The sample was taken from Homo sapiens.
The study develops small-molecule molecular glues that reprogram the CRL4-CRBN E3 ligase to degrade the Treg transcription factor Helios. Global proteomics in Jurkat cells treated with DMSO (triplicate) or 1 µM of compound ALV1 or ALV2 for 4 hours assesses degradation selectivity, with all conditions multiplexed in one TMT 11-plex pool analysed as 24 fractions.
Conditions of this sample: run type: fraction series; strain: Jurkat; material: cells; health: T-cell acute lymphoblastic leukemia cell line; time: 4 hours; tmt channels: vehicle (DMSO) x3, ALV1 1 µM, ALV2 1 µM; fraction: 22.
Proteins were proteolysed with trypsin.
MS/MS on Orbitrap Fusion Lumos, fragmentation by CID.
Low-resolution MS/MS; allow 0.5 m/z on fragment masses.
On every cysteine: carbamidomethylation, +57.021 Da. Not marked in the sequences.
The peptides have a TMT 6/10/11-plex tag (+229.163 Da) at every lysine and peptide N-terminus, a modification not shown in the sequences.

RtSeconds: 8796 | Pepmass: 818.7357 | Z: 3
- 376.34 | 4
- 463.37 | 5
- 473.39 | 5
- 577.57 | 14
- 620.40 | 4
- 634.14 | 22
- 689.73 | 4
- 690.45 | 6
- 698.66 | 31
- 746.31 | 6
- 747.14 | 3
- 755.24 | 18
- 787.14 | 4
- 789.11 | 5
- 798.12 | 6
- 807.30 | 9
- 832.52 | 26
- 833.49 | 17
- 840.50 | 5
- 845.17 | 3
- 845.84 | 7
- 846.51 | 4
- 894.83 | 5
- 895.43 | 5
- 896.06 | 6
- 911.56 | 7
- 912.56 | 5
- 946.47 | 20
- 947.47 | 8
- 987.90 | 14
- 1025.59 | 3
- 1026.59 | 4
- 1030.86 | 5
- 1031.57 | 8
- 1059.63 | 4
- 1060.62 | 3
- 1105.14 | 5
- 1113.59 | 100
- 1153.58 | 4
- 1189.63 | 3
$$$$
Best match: SCYSLANQLELNPDFSRPN 90%
Chemical formula: C103[13C]4H165N28[15N]O35S; Share of listed intensity explained: 47%; Cleavages seen: 10 of 18; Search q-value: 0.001; Neutral mass: 2453.185 Da; Peptide ends: one end was not made by the enzyme; Stretches of unproven order: S1-L5, P13-D14, S16-N19
Peak identities:
mz,ion
473.39,y4
620.40,y5
832.52,y7
946.47,y8
1059.63,y9
840.50,b5
911.56,b6
1025.59,b7
1153.58,b8
577.57,b8^2
634.14,b9^2
698.66,b10^2
755.24,b11^2
833.49,y7 M+1
912.56,b6 M+1
947.47,y8 M+1
1060.62,y9 M+1